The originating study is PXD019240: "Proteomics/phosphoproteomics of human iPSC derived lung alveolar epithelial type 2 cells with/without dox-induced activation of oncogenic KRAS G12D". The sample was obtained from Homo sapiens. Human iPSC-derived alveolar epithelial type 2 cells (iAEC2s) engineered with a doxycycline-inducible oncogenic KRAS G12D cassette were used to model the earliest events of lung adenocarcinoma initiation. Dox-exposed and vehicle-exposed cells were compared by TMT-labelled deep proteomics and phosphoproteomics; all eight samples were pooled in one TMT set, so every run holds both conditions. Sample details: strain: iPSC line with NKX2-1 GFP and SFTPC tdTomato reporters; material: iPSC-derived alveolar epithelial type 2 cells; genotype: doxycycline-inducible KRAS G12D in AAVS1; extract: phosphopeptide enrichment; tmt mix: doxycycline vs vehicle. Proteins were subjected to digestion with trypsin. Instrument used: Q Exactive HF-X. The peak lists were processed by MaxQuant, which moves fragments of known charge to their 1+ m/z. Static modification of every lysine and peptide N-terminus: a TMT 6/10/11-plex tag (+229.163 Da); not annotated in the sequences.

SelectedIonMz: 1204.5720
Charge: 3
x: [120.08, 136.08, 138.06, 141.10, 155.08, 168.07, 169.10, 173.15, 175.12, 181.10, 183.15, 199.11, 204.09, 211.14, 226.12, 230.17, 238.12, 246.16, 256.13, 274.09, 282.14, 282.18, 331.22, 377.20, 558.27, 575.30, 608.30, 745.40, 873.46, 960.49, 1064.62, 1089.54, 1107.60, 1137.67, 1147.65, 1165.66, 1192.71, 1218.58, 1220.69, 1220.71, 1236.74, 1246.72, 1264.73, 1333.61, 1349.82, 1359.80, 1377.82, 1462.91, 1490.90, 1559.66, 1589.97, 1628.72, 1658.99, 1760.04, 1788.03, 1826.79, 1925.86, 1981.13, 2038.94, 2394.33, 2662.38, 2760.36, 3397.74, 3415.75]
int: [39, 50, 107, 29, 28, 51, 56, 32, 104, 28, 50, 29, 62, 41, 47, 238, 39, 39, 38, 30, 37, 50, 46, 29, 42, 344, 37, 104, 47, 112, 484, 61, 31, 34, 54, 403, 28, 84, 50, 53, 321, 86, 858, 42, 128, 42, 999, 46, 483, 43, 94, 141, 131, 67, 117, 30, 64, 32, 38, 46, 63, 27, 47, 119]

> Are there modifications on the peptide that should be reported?
Yes - phosphorylation on S11 and phosphorylation on S14.

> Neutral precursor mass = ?
The expression (m/z − 1.00728) × 3 evaluates to 3610.694 Da.

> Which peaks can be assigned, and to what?
1377.82 b8 | 1264.73 b7 | 1064.62 b5 | 1490.90 b9 | 1165.66 b6 | 575.30 y5 | 1236.74 a7 | 230.17 tag ion | 1628.72 y15-H3PO4 | 1658.99 b11-H3PO4 | 1349.82 a8 | 1788.03 b12-H3PO4 | 960.49 y9 | 175.12 y1 | 745.40 y7 | 1589.97 b10 | 1246.72 b7-H2O | 1218.58 y11 | 1089.54 y10 | 1147.65 b6-H2O | 183.15 internal LP-CO | 873.46 y8 | 331.22 b1 | 1462.91 a9 | 558.27 y5-NH3 | 1359.80 b8-H2O | 1333.61 y12 | 211.14 internal LP | 120.08 imm. F | 246.16 y2 | 1137.67 a6 | 199.11 internal PT | 377.20 y3 | 181.10 internal PT-H2O

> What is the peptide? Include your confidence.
{"TFNKDTVIIVS[+79.9663]EPS[+79.9663]EDEESQGLPTMAR": "high, 99%"}

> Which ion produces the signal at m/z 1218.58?
The peak at m/z 1218.58 is the ion y11, which here means the last 11 residues (EESQGLPTMAR), charge 1+.

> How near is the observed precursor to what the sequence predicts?
By calculation the m/z is 1204.5713, which means an error of +0.6 ppm.

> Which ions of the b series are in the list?
b1, b5, b6, b7, b8, b9 and b10.